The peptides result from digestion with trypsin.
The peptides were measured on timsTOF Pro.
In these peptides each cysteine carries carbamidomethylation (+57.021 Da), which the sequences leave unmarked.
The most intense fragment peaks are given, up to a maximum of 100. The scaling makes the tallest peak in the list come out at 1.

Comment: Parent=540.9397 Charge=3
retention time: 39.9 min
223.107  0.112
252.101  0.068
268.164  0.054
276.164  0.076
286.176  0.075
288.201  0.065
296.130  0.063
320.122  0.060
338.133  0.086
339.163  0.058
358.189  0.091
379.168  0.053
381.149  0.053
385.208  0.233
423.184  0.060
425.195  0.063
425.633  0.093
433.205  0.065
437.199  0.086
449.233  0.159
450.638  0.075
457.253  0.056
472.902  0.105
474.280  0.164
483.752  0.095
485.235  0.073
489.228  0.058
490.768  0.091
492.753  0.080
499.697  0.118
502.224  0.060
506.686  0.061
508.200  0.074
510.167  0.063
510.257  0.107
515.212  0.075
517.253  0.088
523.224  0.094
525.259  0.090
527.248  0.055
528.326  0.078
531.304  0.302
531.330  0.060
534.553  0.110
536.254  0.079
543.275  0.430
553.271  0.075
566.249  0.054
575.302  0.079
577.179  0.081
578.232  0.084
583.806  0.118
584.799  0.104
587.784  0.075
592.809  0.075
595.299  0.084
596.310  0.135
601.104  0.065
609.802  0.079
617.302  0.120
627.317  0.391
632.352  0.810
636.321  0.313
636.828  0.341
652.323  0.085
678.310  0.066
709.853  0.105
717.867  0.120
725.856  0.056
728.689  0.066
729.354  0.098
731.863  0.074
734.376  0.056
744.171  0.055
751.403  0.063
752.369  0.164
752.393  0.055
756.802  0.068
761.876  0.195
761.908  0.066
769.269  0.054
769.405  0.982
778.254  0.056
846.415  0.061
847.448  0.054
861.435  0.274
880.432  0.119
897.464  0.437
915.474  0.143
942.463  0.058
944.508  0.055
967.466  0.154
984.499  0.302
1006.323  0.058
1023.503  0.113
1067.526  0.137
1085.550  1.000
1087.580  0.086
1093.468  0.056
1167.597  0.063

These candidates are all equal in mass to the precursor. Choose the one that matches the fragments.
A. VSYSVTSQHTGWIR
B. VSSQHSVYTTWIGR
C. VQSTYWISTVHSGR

The answer is VSYSVTSQHTGWIR, option A.

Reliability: 99%
Fragment matches: 288.20 -> y2, 320.12 -> internal SYS-H2O, 338.13 -> internal SYS, 385.21 -> y6^2, 437.20 -> b4, 449.23 -> y7^2, 457.25 -> y3-NH3, 474.28 -> y3, 483.75 -> y8-H2O^2, 492.75 -> y8^2, 531.30 -> y4, 543.28 -> y9^2, 583.81 -> y10-H2O^2, 592.81 -> y10^2, 627.32 -> y11-H2O^2, 632.35 -> y5, 636.32 -> y11^2, 636.83 -> y11^2+i, 717.87 -> y12^2, 751.40 -> y6-H2O, 752.37 -> y13-H2O^2, 752.39 -> y6-NH3, 769.41 -> y6, 880.43 -> y7-NH3, 897.46 -> y7, 967.47 -> y8-NH3, 984.50 -> y8, 1067.53 -> y9-H2O, 1085.55 -> y9, 1167.60 -> y10-NH3